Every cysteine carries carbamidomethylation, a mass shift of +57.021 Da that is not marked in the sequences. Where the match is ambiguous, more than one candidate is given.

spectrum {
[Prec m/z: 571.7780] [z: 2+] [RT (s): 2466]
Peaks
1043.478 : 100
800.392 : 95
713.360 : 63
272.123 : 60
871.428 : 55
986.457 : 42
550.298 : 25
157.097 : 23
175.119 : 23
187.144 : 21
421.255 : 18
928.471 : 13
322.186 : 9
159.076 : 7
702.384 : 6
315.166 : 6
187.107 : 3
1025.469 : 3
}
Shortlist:
#1 VGDASYEVFR, 0.99
Calculated mass: 1141.5404 Da
Backbone bonds with an ion: 9 of 9
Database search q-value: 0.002
Neutral mass: 1141.541 Da
Order not shown by the fragments: none
Peak annotations:
b2: 157.097
internal AS: 159.076
y1: 175.119
b3: 272.123
y2: 322.186
y3: 421.255
y4: 550.298
y5: 713.360
y6: 800.392
y7: 871.428
y8: 986.457
y9-H2O: 1025.469
y9: 1043.478

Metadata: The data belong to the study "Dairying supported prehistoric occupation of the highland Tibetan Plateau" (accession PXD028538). Sample details: extract: SP3 protein extraction, tryptic peptides. Protease: trypsin. Tandem mass spectra were obtained on Q Exactive.